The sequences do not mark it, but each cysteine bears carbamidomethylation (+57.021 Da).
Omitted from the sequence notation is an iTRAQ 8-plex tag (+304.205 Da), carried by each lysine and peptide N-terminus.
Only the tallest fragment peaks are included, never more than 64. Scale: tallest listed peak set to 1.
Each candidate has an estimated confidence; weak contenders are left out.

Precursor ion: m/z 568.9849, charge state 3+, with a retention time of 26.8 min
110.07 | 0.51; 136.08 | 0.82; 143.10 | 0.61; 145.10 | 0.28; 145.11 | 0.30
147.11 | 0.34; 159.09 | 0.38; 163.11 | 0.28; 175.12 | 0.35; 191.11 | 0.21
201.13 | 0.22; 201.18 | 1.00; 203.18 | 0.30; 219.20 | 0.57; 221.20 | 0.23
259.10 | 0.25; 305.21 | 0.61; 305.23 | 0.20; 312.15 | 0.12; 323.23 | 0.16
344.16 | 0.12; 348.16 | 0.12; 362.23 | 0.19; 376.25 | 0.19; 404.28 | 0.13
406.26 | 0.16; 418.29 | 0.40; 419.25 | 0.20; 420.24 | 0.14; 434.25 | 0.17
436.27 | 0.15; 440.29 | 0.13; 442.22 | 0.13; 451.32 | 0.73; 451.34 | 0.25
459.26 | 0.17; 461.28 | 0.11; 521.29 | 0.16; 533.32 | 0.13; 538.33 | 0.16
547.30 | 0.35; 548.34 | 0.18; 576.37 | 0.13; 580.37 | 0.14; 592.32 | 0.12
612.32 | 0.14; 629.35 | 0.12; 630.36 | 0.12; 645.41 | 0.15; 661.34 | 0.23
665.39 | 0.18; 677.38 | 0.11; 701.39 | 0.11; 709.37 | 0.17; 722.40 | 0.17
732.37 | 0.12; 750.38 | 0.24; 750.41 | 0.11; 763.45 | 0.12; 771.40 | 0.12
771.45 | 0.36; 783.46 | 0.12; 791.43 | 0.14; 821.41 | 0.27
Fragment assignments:
175.12	y1
629.35	y5
406.26	b1
521.29	b2
592.32	b3
750.38	b5
821.41	b6
442.22	y3-NH3
612.32	y5-NH3
434.25	y8-NH3 2+
661.34	b4-H2O
732.37	b5-H2O
110.07	Imm-H
305.21	cleaved tag
Call: TN(deam)ASAALAAGIFHR
Estimated confidence: uncertain, 50%

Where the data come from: Source species: Arachis hypogaea. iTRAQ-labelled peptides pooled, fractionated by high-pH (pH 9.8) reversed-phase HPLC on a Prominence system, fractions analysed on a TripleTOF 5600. Recorded for this sample: run type: fraction series; material: shell; extract: high-pH reversed-phase peptide fraction; itraq channels: mixed treatment conditions. The digesting enzyme was trypsin. Spectra were acquired on TripleTOF 5600.